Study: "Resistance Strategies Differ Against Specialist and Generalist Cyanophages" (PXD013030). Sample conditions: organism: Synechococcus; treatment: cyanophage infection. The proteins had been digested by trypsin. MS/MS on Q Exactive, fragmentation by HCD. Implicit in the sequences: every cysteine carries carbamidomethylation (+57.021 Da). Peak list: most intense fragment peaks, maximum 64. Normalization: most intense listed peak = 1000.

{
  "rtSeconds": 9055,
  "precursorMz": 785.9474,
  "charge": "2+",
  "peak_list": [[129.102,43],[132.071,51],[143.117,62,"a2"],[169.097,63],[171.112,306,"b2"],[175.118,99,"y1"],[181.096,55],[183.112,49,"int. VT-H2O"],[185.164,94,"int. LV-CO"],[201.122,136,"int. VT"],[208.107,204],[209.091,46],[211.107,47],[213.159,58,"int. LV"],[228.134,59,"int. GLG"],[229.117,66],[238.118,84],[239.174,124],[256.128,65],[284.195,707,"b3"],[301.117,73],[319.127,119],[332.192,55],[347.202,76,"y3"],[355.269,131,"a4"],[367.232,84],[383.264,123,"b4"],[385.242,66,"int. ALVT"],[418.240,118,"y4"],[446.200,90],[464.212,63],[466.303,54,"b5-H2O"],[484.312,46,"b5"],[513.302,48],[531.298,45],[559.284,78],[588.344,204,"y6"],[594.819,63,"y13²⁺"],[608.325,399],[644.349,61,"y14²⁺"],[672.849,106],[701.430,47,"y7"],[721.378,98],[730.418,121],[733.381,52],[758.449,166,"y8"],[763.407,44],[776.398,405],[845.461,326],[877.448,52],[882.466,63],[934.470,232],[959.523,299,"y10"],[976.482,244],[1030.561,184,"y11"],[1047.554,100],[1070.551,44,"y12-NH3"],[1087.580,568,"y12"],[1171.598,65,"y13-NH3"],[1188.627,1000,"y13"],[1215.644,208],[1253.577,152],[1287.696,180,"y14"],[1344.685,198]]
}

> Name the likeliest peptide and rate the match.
{"VALVTGANSGLGLATAR": 0.99}
Further peaks fit a co-eluting peptide: EVEPALGNGNFLGQK (2+, m/z 786.90): 229.117 b2, 332.192 y3, 763.407 y7, 877.448 y8, 934.470 y9, 1047.554 y10, 1215.644 y12, 1344.685 y13